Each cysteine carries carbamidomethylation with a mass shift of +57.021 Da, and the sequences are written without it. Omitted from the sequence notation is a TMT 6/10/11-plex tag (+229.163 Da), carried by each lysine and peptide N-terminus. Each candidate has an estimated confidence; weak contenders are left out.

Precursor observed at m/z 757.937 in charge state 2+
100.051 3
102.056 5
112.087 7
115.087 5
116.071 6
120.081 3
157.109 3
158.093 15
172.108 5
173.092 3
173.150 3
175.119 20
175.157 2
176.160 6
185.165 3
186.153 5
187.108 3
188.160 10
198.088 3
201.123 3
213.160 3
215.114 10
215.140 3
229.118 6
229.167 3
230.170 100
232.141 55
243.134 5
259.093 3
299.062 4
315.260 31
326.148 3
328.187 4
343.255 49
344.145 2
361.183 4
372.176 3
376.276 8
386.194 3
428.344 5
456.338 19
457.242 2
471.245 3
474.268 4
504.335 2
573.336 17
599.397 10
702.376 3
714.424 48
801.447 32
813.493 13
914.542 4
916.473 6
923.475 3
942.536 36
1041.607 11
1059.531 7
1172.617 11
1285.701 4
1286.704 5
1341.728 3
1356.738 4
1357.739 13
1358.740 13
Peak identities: 175.12 -> y1 +R, 232.14 -> y2 +G, 361.18 -> y3 +E, 474.27 -> y4 +L, 573.34 -> y5 +V, 702.38 -> y6 +E, 801.45 -> y7 +V, 916.47 -> y8 +D, 1059.53 -> y9 +E[Methyl], 1172.62 -> y10 +L, 343.26 -> b1 +L, 456.34 -> b2 +L, 599.40 -> b3 +E[Methyl], 714.42 -> b4 +D, 813.49 -> b5 +V, 942.54 -> b6 +E, 1041.61 -> b7 +V, 157.11 -> y1-H2O, 158.09 -> y1-NH3, 215.11 -> y2-NH3, 457.24 -> y4-NH3, 315.26 -> a1, 428.34 -> a2, 914.54 -> a6, 185.17 -> int. VL-CO, 201.12 -> int. VE-CO, 213.16 -> int. VL, 215.14 -> int. LE-CO, 229.12 -> int. VE, 243.13 -> int. LE, 259.09 -> int. E[Methyl]D, 328.19 -> int. VEV, 344.15 -> int. DVE, 372.18 -> int. LE[Methyl]D, 471.25 -> int. LE[Methyl]DV, 102.06 -> immonium E, 112.09 -> immonium R-NH3, 230.17 -> intact tag
Peptide: LLE[Methyl]DVEVLEGR
Conf.: highly likely
Modifications: methylation on E3 | Formula: C64[13C]4H116N15[15N]O22 | Monoisotopic mass: 1513.8555 Da | Matched intensity: 82% | Backbone bonds with an ion: 10 of 10 | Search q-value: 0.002 | Measured neutral mass: 1513.859 Da

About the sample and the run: Sample from Mus musculus. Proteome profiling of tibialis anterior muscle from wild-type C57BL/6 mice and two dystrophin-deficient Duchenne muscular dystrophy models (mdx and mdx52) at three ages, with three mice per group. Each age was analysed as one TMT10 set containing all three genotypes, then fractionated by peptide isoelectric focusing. Proteins were digested with trypsin. Fragment spectra were generated by HCD and measured on Q Exactive.